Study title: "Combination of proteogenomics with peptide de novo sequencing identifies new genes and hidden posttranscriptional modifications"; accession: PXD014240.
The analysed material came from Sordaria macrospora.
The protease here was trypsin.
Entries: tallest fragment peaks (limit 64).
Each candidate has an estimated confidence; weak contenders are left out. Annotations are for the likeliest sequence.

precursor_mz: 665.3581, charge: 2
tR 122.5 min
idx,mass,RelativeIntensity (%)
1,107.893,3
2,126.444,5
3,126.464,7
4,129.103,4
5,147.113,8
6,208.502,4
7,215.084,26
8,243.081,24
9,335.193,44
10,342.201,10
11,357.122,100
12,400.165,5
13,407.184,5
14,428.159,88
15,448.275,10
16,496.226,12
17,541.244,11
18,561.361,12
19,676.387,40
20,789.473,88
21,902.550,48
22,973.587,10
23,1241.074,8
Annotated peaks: 147.113: y1 | 335.193: y3 | 448.275: y4 | 561.361: y5 | 676.387: y6 | 789.473: y7 | 902.550: y8 | 973.587: y9 | 243.081: b2 | 357.122: b3 | 428.159: b4 | 541.244: b5 | 129.103: y1-H2O | 215.084: a2 | 400.165: a4 | 342.201: internal LLD
Candidates, best first:
#1 C[+39.9949]VNALLDLISTK [75%]